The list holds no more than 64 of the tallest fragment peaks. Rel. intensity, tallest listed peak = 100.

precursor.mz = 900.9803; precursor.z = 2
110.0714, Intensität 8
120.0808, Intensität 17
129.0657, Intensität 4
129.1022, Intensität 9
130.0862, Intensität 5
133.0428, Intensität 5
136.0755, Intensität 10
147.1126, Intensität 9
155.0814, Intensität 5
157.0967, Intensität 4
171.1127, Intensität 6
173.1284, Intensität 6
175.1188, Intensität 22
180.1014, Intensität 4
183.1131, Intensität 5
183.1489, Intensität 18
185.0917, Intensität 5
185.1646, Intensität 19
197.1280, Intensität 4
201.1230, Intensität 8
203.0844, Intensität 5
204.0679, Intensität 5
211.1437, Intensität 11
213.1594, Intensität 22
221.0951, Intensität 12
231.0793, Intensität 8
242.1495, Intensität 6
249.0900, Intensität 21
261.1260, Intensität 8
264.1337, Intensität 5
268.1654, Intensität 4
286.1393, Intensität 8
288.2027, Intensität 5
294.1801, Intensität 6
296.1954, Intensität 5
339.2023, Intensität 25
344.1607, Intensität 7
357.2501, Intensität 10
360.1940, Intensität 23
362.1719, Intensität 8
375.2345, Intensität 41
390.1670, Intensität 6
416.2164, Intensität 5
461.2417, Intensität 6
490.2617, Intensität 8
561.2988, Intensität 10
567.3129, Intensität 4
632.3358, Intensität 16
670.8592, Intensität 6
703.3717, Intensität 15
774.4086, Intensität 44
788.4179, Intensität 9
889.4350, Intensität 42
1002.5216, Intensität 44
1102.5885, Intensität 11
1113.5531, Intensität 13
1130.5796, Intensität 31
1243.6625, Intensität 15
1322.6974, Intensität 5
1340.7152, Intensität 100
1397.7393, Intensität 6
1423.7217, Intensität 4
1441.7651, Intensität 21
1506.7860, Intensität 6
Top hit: VLM[+15.9949]TPLQLDAAAADSLR
Assignment confidence: 99%
Formula: C77H133N21O26S; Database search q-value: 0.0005
Annotation: 173.1284 -> int SL-CO | 175.1188 -> y1 | 183.1131 -> int SL-H2O | 183.1489 -> int PL-CO | 185.1646 -> a2 | 201.1230 -> int SL | 211.1437 -> int PL | 213.1594 -> b2 | 221.0951 -> int M[+15.9949]T-CO | 231.0793 -> int M[+15.9949]T-H2O | 242.1495 -> int LQ | 249.0900 -> int M[+15.9949]T | 261.1260 -> int LM[+15.9949] | 288.2027 -> y2 | 296.1954 -> b3-CH4SO | 339.2023 -> int PLQ | 344.1607 -> int LM[+15.9949]T-H2O | 360.1940 -> b3 | 362.1719 -> int LM[+15.9949]T | 375.2345 -> y3 | 461.2417 -> b4 | 490.2617 -> y4 | 561.2988 -> y5 | 567.3129 -> int PLQLD | 632.3358 -> y6 | 670.8592 -> y13++ | 703.3717 -> y7 | 774.4086 -> y8 | 889.4350 -> y9 | 1002.5216 -> y10 | 1113.5531 -> y11-NH3 | 1130.5796 -> y11 | 1243.6625 -> y12 | 1322.6974 -> y13-H2O | 1340.7152 -> y13 | 1441.7651 -> y14

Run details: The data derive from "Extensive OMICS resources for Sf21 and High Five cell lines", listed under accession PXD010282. Organisms in this study: Spodoptera frugiperda and Trichoplusia ni. Sample details: strain: Sf21; material: cells; extract: tryptic peptides, high pH reversed-phase prefractionated; method: MaxQuant Andromeda peak list, HCD FTMS. Peptides were produced with trypsin as the protease. The software merged each recognised isotope cluster into one peak at charge 1.